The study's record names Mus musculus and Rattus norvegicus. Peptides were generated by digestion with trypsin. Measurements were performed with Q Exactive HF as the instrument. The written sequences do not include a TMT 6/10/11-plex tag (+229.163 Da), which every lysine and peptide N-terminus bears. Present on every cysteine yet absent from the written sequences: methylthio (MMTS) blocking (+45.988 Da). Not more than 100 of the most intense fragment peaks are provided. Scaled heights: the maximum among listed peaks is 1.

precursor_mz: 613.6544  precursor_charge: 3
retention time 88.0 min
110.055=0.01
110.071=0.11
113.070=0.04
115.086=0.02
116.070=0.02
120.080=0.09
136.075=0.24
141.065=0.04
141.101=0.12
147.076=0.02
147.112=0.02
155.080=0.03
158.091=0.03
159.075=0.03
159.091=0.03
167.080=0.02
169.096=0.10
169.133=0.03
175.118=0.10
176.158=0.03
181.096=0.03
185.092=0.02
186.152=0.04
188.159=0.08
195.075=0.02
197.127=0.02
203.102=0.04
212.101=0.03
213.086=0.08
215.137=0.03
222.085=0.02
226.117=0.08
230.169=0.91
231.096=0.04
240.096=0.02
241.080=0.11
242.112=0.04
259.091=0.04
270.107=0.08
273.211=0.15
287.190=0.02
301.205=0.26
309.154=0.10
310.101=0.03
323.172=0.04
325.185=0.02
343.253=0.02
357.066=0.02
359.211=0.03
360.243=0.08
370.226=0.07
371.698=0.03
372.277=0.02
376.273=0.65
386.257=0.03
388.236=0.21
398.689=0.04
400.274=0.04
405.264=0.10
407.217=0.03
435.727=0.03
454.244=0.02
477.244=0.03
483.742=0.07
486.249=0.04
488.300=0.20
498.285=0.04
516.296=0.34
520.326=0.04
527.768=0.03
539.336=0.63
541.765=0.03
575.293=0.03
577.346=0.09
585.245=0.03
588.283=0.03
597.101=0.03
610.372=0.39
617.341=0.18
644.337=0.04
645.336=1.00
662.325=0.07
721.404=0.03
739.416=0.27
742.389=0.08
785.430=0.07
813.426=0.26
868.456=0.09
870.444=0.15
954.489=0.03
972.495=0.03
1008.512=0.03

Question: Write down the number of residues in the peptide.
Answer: Length: 13 residues.

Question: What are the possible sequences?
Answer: ASQEPAGTEEAYK
Confidence in the match: confident, 99%

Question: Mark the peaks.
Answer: 136.075 Imm-Y; 141.065 internal-GT-H2O; 141.101 internal-PA-CO; 159.075 internal-GT; 169.096 internal-PA; 203.102 internal-TE-CO; 213.086 internal-TE-H2O; 226.117 internal-PAG; 230.169 tag ion; 231.096 internal-TE; 241.080 internal-EE-H2O; 259.091 internal-EE; 273.211 a(1); 301.205 b(1); 360.243 a(2); 370.226 b(2)-H2O; 376.273 y(1); 388.236 b(2); 488.300 a(3); 498.285 b(3)-H2O; 516.296 b(3); 539.336 y(2); 585.245 internal-PAGTEE; 610.372 y(3); 617.341 a(4); 645.336 b(4); 662.325 y(10)^2+; 721.404 y(4)-H2O; 739.416 y(4); 742.389 b(5); 785.430 a(6); 813.426 b(6); 868.456 y(5); 870.444 b(7); 1008.512 y(7)-H2O

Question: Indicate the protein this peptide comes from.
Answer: Cytoplasmic tRNA 2-thiolation protein 2 (Ctu2, Q3B7U4, Rattus norvegicus), residues 163 to 175 (shared; other genes: 1).

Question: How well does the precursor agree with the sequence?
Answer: The error is -2.7 ppm, given a calculated m/z of 613.6561.

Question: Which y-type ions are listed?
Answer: y1, y2, y3, y4, y5 and y10.